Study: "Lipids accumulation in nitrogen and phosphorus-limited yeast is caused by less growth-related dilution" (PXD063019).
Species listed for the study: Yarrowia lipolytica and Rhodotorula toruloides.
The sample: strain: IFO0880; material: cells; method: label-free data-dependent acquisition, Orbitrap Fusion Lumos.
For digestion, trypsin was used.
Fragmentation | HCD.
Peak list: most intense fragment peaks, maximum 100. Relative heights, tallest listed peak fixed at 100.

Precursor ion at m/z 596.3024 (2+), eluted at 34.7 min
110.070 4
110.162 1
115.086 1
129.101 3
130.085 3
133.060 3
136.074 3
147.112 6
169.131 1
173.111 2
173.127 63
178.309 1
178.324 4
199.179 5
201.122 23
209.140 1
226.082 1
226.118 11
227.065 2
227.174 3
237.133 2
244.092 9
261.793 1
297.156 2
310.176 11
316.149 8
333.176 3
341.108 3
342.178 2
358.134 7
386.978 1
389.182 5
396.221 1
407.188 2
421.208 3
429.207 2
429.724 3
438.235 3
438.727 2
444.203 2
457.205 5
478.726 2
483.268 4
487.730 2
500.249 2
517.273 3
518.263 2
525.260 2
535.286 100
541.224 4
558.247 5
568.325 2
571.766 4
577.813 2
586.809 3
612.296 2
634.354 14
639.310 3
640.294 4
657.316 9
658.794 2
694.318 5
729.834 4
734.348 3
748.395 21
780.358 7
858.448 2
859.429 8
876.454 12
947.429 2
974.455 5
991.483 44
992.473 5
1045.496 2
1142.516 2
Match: SLDQNVPQYK
Confidence: 0.99
Mods: none
Theoretical neutral mass: 1190.5932 Da
Precursor mass error: -2.4 ppm
Explained intensity: 79%
Bonds covered: 8 of 9
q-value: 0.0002
Measured neutral mass: 1190.590 Da
Order taken from the database: S1-L2
Fragment matches: y1-H2O 129.10, y1-NH3 130.09, immonium Y 136.07, y1 147.11, a2 173.13, b2 201.12, internal-PQ 226.12, internal-DQ 244.09, y2 310.18, b3 316.15, internal-QNV 342.18, internal-DQN 358.13, internal-PQY 389.18, y3-NH3 421.21, y3 438.24, y7²⁺ 438.73, b4 444.20, internal-DQNV 457.21, y8-NH3²⁺ 487.73, y4-H2O 517.27, y4-NH3 518.26, y4 535.29, b5-NH3 541.22, b5 558.25, y5 634.35, b6-H2O 639.31, b6-NH3 640.29, b6 657.32, y6 748.40, y7-NH3 859.43, y7 876.45, y8-NH3 974.46, y8 991.48, b9 1045.50